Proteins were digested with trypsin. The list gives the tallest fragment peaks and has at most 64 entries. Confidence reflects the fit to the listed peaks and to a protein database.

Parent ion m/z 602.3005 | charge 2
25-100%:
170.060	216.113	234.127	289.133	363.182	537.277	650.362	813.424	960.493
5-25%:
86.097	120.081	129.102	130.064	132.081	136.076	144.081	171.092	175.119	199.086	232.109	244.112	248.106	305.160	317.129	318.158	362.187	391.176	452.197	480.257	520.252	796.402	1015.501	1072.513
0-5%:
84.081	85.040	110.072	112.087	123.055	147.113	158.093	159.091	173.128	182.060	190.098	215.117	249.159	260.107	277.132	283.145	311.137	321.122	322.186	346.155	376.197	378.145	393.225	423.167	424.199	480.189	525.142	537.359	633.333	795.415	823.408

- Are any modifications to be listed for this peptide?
  Yes, it bears carbamidomethylation on the N-terminus.

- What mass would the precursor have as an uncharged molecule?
  1202.586 Da, calculated as (m/z − 1.00728) × 2.

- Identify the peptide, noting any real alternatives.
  {"(+57.02)-WFYIGSAFR": "probable"}

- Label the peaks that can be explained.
  813.424: y7 | 216.113: a1 | 960.493: y8 | 537.277: y5 | 650.362: y6 | 363.182: a2 | 175.119: y1 | 120.081: imm(F) | 391.176: b2 | 86.097: imm(L/I) | 136.076: imm(Y) | 305.160: y2-NH3 | 480.257: y4 | 520.252: y5-NH3 | 796.402: y7-NH3 | 376.197: y3-NH3 | 322.186: y2 | 283.145: FY-CO internal | 158.093: y1-NH3 | 159.091: imm(W) | 311.137: FY internal | 795.415: y7-H2O | 393.225: y3 | 633.333: y6-NH3 | 112.087: imm(R-NH3)